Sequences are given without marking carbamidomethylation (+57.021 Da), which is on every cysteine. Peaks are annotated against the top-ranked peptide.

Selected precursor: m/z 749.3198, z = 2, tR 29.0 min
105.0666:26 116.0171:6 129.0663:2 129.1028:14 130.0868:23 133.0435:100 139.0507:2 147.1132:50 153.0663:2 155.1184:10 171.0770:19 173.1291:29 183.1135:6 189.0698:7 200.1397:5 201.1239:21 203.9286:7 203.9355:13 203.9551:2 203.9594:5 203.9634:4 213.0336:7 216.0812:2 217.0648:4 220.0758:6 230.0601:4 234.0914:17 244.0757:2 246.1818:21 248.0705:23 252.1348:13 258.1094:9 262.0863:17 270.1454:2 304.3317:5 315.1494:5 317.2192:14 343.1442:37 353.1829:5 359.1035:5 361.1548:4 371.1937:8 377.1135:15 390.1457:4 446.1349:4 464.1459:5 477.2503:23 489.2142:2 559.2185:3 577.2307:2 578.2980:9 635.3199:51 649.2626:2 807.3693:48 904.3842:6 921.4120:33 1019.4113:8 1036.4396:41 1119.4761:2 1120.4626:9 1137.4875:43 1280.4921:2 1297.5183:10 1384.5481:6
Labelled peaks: 147.1132: y1; 246.1818: y2; 317.2192: y3; 477.2503: y4; 578.2980: y5; 635.3199: y6; 807.3693: y8; 921.4120: y9; 1036.4396: y10; 1137.4875: y11; 1297.5183: y12; 649.2626: y12 2+; 1384.5481: y13; 201.1239: b2; 361.1548: b3; 577.2307: b5; 129.1028: y1-H2O; 130.0868: y1-NH3; 904.3842: y9-NH3; 1019.4113: y10-NH3; 1119.4761: y11-H2O; 1120.4626: y11-NH3; 1280.4921: y12-NH3; 183.1135: b2-H2O; 343.1442: b3-H2O; 559.2185: b5-H2O; 173.1291: a2; 220.0758: internal SC-CO; 230.0601: internal SC-H2O; 234.0914: internal CT-CO; 244.0757: internal CT-H2O; 248.0705: internal SC; 262.0863: internal CT; 359.1035: internal CTD-H2O; 377.1135: internal CTD; 390.1457: internal GTCA; 464.1459: internal SCTD; 133.0435: C(cam) immonium
Top hit: LSCTDNGDGTCAVK
Confidence in the match: 99%
Share of listed intensity explained: 80%
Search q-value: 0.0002
Measured neutral mass: 1496.625 Da

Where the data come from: Proteins were digested with trypsin. MS/MS acquired on Q Exactive.